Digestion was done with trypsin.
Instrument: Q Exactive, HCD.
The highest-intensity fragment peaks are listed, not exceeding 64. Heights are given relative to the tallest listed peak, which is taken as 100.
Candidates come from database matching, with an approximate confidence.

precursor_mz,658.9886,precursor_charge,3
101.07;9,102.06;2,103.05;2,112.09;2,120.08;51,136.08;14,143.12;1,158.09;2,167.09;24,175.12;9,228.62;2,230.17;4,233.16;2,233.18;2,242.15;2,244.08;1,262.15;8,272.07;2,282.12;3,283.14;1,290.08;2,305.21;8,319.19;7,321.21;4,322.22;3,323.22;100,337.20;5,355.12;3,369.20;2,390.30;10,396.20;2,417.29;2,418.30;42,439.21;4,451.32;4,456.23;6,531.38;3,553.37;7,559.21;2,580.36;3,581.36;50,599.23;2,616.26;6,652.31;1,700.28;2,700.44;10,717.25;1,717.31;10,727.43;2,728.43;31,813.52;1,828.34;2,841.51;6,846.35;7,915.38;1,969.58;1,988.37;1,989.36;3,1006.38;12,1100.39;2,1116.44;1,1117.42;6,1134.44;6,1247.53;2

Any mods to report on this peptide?
Yes, it has a TMTpro tag on the N-terminus, carbamidomethylation on C6, carbamidomethylation on C9 and carbamidomethylation on H10.

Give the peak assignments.
* 175.12 = y(1)
* 262.15 = y(2)
* 456.23 = y(3)
* 228.62 = y(3) 2+
* 616.26 = y(4)
* 717.31 = y(5)
* 846.35 = y(6)
* 1006.38 = y(7)
* 1134.44 = y(8)
* 1247.53 = y(9)
* 418.30 = b(1)
* 581.36 = b(2)
* 728.43 = b(3)
* 841.51 = b(4)
* 969.58 = b(5)
* 158.09 = y(1)-NH3
* 439.21 = y(3)-NH3
* 599.23 = y(4)-NH3
* 700.28 = y(5)-NH3
* 828.34 = y(6)-H2O
* 988.37 = y(7)-H2O
* 989.36 = y(7)-NH3
* 1116.44 = y(8)-H2O
* 1117.42 = y(8)-NH3
* 559.21 = y(8)-NH3 2+
* 390.30 = a(1)
* 553.37 = a(2)
* 700.44 = a(3)
* 813.52 = a(4)
* 242.15 = internal-LQ
* 272.07 = internal-C[Carbamidomethyl]E-H2O
* 282.12 = internal-H[Carbamidomethyl]S
* 290.08 = internal-C[Carbamidomethyl]E
* 355.12 = internal-C[Carbamidomethyl]H[Carbamidomethyl]
* 101.07 = Imm-Q
* 102.06 = Imm-E
* 112.09 = Imm-R-NH3
* 120.08 = Imm-F
* 136.08 = Imm-Y
* 305.21 = intact tag

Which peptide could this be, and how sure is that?
[TMTpro]-LYFLQC[Carbamidomethyl]ETC[Carbamidomethyl]H[Carbamidomethyl]SR
Probability: 90%
Also possible: -

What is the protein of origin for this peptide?
Eukaryotic translation initiation factor 2 subunit 2 (EIF2S2, P20042), residues 297 to 308.

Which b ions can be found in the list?
b1, b2, b3, b4 and b5.

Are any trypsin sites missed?
There are none.